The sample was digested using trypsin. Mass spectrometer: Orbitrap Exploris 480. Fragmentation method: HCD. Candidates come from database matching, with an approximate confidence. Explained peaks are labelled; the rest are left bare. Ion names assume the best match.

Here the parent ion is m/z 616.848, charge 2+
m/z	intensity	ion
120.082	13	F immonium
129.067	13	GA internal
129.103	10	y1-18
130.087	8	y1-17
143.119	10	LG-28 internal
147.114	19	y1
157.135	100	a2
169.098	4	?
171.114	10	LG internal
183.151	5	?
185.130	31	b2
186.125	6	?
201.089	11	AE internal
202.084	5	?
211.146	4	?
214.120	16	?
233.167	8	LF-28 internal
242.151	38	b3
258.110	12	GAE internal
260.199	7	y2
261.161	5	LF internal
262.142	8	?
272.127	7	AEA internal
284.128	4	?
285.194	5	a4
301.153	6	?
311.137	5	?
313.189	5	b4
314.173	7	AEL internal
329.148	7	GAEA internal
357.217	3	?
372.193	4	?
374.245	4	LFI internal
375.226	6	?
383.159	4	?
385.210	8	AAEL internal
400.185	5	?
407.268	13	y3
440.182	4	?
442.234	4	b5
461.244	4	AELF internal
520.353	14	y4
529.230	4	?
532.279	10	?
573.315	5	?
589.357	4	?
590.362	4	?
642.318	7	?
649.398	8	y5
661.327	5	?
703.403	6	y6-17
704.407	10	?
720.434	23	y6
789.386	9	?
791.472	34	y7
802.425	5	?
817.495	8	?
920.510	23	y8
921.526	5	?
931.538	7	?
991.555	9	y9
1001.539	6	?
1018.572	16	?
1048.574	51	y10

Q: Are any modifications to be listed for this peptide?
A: No modifications to list.

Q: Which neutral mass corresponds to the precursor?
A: With 1.00728 as the proton mass, (m/z − 1.00728) × 2 = 1231.681 Da.

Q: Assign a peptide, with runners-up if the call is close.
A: ALGAEAAELFIK (almost certain)

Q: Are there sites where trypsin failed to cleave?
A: Count: 0.